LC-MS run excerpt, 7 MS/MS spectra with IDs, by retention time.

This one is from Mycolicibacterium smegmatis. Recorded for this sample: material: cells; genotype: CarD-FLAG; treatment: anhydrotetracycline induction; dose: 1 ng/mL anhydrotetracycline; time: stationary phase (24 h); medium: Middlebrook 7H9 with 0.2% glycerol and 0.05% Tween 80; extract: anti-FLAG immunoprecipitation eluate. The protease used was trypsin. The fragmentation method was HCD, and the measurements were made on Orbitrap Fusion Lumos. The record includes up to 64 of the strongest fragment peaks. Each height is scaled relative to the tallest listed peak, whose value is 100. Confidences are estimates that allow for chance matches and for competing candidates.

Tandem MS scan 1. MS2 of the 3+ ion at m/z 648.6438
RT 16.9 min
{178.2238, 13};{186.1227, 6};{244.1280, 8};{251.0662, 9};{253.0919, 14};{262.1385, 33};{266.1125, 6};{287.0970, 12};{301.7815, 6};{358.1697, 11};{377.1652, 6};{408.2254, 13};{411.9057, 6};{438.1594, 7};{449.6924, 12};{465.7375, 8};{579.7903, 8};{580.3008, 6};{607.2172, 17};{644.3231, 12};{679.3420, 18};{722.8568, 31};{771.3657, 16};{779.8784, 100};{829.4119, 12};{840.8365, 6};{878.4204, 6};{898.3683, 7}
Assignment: GDNVNSAQIDDREQQVR (0.90)
Annotated peaks: 287.0970: b(3); 408.2254: y(6)++; 465.7375: y(7)++; 579.7903: y(9)++; 679.3420: y(11)++; 722.8568: y(12)++; 771.3657: y(13)-NH3++; 779.8784: y(13)++; 829.4119: y(14)++

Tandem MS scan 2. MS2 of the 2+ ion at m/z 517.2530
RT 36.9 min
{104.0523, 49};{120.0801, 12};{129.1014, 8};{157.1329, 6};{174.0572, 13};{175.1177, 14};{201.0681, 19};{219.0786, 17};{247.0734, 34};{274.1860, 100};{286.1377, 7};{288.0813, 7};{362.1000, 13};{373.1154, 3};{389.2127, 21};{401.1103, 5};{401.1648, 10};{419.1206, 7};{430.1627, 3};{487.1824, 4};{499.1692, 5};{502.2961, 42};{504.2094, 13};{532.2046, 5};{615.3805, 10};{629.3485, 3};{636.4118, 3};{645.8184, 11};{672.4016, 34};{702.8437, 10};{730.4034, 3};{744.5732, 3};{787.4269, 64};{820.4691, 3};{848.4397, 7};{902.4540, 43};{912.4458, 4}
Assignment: MDDGLIDVR (0.99)
Annotated peaks: 104.0523: imm M; 175.1177: y(1); 219.0786: a(2); 247.0734: b(2); 274.1860: y(2); 286.1377: int DGL; 288.0813: int DDG; 362.1000: b(3); 389.2127: y(3); 401.1103: b(4)-H2O; 401.1648: int DDGL; 419.1206: b(4); 502.2961: y(4); 504.2094: a(5); 532.2046: b(5); 615.3805: y(5); 672.4016: y(6); 787.4269: y(7); 902.4540: y(8)

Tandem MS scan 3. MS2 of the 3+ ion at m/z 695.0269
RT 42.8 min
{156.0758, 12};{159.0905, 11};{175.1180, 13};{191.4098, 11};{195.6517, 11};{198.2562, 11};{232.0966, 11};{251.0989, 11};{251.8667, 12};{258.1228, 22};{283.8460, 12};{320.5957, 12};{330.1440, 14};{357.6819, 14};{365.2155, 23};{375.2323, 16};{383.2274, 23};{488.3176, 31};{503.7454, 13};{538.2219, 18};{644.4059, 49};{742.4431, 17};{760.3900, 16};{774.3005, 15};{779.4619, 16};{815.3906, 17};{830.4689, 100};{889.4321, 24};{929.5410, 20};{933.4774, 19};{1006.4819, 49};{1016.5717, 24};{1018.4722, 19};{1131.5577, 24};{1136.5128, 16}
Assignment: AKYDLSEPYSVGEGVIVTR (0.90)
Annotated peaks: 175.1180: y(1); 375.2323: y(3); 488.3176: y(4); 644.4059: y(6); 830.4689: y(8); 929.5410: y(9); 1016.5717: y(10); 1136.5128: b(10)-H2O

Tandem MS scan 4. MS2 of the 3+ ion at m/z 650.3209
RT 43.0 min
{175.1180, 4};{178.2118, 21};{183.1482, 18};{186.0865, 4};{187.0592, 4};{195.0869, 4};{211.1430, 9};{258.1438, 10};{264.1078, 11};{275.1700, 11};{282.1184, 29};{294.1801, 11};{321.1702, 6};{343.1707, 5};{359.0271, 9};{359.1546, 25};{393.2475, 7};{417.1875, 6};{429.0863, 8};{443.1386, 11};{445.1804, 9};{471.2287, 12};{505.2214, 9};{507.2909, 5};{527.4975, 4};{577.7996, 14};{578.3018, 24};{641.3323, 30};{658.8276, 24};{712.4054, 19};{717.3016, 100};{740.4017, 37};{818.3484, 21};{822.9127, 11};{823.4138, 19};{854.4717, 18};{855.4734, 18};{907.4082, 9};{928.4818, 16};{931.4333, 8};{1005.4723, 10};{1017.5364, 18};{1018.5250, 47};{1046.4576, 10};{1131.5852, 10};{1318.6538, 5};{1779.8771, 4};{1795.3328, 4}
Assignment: LKASGADLFDLTPDDDQK (0.90)
Annotated peaks: 258.1438: y(2)-NH3; 275.1700: y(2); 359.1546: y(6)++; 443.1386: int PDDD; 505.2214: y(4); 717.3016: y(6); 818.3484: y(7); 931.4333: y(8); 1046.4576: y(9)
Further peaks fit a co-eluting peptide: RADQLGVPLSQLGQFSGHGAQLSAR/4 at m/z 649.09, with 175.1180: y(1); 343.1707: b(3); 471.2287: b(4); 641.3323: b(6); 740.4017: b(7)

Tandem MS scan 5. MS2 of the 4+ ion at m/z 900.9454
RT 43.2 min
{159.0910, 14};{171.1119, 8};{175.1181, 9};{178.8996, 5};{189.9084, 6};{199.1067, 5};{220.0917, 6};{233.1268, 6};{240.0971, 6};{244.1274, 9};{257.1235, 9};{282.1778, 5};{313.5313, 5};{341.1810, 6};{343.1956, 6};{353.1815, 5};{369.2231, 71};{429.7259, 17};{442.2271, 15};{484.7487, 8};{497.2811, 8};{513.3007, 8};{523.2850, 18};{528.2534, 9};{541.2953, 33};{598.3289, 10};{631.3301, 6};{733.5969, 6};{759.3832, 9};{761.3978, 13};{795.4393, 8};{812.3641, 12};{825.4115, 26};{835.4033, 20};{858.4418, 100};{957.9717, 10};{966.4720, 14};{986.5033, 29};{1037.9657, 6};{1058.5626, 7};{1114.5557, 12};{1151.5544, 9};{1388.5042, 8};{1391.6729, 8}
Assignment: TPTAAVPVAGHTGTSWPTQAPTGGGWQQPYTQPPR (0.90)
Annotated peaks: 159.0910: imm W; 171.1119: a(2); 175.1181: y(1); 199.1067: b(2); 244.1274: int TAA; 257.1235: int QQ; 341.1810: int PTAA; 343.1956: int TAAV; 353.1815: b(4)-H2O; 369.2231: y(3); 429.7259: y(7)++; 442.2271: b(5); 484.7487: y(8)-H2O++; 497.2811: y(4); 513.3007: a(6); 523.2850: b(6)-H2O; 541.2953: b(6); 598.3289: y(5); 631.3301: b(14)++; 761.3978: y(6); 835.4033: y(15)++; 858.4418: y(7); 957.9717: b(20)-NH3++; 966.4720: b(20)++; 986.5033: y(8); 1114.5557: y(9)

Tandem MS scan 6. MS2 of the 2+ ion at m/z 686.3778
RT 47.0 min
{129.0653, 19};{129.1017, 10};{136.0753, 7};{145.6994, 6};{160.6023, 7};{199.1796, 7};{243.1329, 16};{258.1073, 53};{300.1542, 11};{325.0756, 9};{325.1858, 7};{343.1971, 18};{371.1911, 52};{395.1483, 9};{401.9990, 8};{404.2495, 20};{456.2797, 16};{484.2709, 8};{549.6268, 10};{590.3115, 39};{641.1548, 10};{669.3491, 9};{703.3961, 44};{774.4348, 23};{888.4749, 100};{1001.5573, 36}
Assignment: AGELINAIADGSIK (0.99)
Annotated peaks: 129.0653: b(2); 129.1017: y(1)-H2O; 243.1329: int EL; 258.1073: b(3); 300.1542: int GEL; 343.1971: y(7)-H2O++; 371.1911: b(4); 404.2495: y(4); 456.2797: a(5); 484.2709: b(5); 590.3115: y(6); 669.3491: b(7); 703.3961: y(7); 774.4348: y(8); 888.4749: y(9); 1001.5573: y(10)

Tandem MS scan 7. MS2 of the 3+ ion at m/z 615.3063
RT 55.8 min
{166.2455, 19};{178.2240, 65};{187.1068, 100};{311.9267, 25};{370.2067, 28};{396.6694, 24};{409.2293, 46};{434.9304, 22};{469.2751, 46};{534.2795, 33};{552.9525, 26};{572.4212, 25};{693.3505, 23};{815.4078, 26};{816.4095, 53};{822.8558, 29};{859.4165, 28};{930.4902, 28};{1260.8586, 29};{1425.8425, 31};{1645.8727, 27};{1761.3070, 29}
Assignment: DVGMVFQHFNLFPHR (0.90)
Annotated peaks: 187.1068: a(2); 409.2293: y(3); 534.2795: y(8)++; 815.4078: y(13)++; 930.4902: y(7)